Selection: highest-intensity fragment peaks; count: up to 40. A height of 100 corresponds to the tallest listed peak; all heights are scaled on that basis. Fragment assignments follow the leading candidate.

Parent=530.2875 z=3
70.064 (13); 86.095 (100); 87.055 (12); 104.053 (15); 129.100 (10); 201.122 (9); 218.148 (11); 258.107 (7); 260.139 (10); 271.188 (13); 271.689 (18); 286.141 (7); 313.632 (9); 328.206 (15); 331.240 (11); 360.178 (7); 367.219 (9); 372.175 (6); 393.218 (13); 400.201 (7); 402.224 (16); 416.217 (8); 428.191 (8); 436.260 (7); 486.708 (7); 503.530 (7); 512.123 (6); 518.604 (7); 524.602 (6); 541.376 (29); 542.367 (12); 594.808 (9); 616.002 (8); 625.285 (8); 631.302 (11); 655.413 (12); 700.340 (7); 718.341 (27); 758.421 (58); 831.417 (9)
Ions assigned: y2 +AK at 218.148, y3 +I at 331.240, y5 +PI at 541.376, y5(2+) at 271.188, y6 +N at 655.413, y6(2+) at 328.206, y7 +C at 758.421, y8(2+) +I at 436.260, b2 +MK at 260.139, b5 +ELE at 631.302, b6 +S at 718.341, b7 +I at 831.417, b7(2+) at 416.217, y1-H2O at 129.100, y2-NH3 at 201.122, b6-H2O at 700.340, prec-NH3(3+) at 524.602, int(ELE) at 372.175, int(ICNP) at 428.191, imm(P) at 70.064, imm(L/I) at 86.095, imm(N) at 87.055, imm(M) at 104.053
Assignment: MKELESICNPIIAK [99%]
PTMs: none
Formula: C69H121N17O21S2
Precursor mass error: +2.7 ppm
Explained intensity: 72%
From protein: Heat shock 70 kDa protein 4 (L484_026327, W9R5Z5)
Position in protein: 602-615
Neutral mass: 1587.841 Da

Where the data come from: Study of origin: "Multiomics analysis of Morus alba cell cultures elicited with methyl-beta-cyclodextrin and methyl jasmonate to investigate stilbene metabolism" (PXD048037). Taxonomy: Morus alba. The sample: material: suspension culture cells; extract: total protein, phenol extraction, tryptic digest; time: 24 h. Protein cleavage by trypsin. Recorded with CID fragmentation (instrument: 6550 iFunnel Q-TOF LC/MS).